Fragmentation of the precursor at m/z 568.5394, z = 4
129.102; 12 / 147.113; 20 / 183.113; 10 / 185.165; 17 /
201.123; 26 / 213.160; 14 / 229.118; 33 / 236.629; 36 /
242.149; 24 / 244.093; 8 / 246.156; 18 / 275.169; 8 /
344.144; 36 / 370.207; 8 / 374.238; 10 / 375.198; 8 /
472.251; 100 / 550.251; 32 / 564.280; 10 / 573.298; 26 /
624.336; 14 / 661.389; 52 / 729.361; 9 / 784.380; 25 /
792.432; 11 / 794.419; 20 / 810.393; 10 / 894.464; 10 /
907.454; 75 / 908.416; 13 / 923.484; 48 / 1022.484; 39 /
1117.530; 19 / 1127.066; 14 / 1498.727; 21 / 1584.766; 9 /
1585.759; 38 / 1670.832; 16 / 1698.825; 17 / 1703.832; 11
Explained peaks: 246.156 -> y2, 375.198 -> y3, 472.251 -> y4, 236.629 -> y4++, 573.298 -> y5, 242.149 -> b2, 370.207 -> b3, 1498.727 -> b12, 1585.759 -> b13, 784.380 -> b13-H2O++, 564.280 -> precursor-NH3++++
Sequence: IQQIEKDRGEWDSLTPEAR (0.90)
Modifications: none
Formula: C97H155N29O34
Calculated mass: 2270.1291 Da
Cleavages seen: 8 of 18
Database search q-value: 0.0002
Source protein: Ubiquitin conjugation factor E4 A (UBE4A, Q14139)
Position in protein: 811-829
Precursor neutral mass: 2270.128 Da
Order taken from the database: I1-Q2, I4-D12, A18-R19

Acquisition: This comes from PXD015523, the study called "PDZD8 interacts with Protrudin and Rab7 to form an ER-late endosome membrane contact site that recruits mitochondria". The sample was sourced from Homo sapiens. Protein digestion was performed with trypsin. Acquired on Q Exactive Plus. The peak lists were processed by MaxQuant, which moves fragments of known charge to their 1+ m/z.